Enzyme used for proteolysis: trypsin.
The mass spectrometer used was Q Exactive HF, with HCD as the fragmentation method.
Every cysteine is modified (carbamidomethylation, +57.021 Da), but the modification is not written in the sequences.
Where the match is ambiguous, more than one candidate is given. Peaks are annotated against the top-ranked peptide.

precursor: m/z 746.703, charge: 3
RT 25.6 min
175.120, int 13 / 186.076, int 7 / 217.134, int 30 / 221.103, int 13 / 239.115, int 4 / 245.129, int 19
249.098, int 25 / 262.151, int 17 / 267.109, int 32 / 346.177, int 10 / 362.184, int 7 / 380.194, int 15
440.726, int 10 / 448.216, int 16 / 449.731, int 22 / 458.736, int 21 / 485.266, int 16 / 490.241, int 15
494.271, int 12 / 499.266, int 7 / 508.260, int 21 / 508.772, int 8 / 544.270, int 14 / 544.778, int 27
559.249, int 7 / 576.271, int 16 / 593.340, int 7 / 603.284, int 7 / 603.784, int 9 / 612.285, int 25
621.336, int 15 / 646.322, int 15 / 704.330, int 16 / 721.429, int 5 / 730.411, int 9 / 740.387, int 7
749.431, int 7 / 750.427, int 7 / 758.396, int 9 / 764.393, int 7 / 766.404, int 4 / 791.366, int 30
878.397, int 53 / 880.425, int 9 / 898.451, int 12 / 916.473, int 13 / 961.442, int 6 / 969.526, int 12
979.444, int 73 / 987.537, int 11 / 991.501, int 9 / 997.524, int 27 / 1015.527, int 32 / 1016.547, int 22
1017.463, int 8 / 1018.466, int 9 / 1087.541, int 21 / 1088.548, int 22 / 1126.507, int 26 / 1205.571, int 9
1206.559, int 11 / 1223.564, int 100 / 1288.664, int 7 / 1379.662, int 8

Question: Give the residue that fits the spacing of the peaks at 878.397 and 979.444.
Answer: They sit 101.047 apart, and that matches threonine (T) (residue mass 101.048).

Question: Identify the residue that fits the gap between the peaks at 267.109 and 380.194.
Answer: The spacing comes out at 113.085. That corresponds to leucine or isoleucine (L/I), residue mass 113.084.

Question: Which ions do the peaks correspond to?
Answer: 175.120 is y1, 239.115 is a2, 245.129 is y2-NH3, 249.098 is b2-H2O, 262.151 is y2, 267.109 is b2, 346.177 is int PFT, 362.184 is b3-H2O, 380.194 is b3, 448.216 is y4, 449.731 is b8-H2O^2, 458.736 is b8^2, 490.241 is b4-H2O, 499.266 is b9-H2O^2, 559.249 is y5-NH3, 576.271 is y5, 593.340 is a5, 603.284 is y11-H2O^2, 603.784 is y11-H2O^2 isotope, 612.285 is y11^2, 621.336 is b5, 704.330 is y6, 740.387 is b6-H2O, 758.396 is b6, 791.366 is y7, 878.397 is y8, 898.451 is b8-H2O, 916.473 is b8, 961.442 is y9-H2O, 979.444 is y9, 987.537 is a9, 997.524 is b9-H2O, 1015.527 is b9, 1126.507 is y10, 1223.564 is y11, 1379.662 is y13

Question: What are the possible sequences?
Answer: EHLQIHTGVPFTSSQQGESR [0.99]

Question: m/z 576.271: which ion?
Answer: The ion observed at m/z 576.271 is y5. It represents the last 5 residues (QGESR), charge 1+.

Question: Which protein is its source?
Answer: Zinc finger and BTB domain-containing protein 2 (ZBTB2, Q8N680), residues 271 to 290.

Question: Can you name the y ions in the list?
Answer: y1, y2, y4, y5, y6, y7, y8, y9, y10, y11 and y13.